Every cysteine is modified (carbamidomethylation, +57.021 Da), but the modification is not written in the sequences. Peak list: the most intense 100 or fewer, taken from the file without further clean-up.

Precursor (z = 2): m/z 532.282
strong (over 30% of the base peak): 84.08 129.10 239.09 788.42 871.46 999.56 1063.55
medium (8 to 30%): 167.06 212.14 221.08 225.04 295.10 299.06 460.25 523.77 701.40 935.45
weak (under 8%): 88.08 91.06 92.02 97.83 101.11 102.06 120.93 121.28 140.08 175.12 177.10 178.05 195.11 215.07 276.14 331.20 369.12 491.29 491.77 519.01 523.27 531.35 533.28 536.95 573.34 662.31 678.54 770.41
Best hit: KM[Oxidation]SGAIGVER
P(correct): 99%
Other candidates: none in contention
PTMs: oxidation on M2
Theoretical neutral mass: 1062.5492 Da
Share of listed intensity explained: 49%
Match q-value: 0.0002
Protein match: Large ribosomal subunit protein bL19 (rplS, A5FHV5)
Residues the ladder does not order: G4-A5, G7-E9
What each peak is:
| m/z | ion |
|---|---|
| 1063.55 | parent |
| 788.42 | y8 |
| 84.08 | immonium K-NH3 |
| 871.46 | y9-CH4SO |
| 212.14 | b2-CH4SO |
| 523.77 | parent-NH3 2+ |
| 935.45 | y9 |
| 460.25 | y4 |
| 701.40 | y7 |
| 175.12 | y1 |
| 101.11 | a1 |
| 573.34 | y5 |
| 523.27 | parent-H2O 2+ |
| 276.14 | b2 |
| 770.41 | y8-H2O |
| 102.06 | immonium E |

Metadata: The origin of the sample is Flavobacterium johnsoniae. Cleavage enzyme: trypsin. Spectrometer: Q Exactive Plus. Where isotope peaks gave a fragment's charge, it was converted to its singly charged m/z.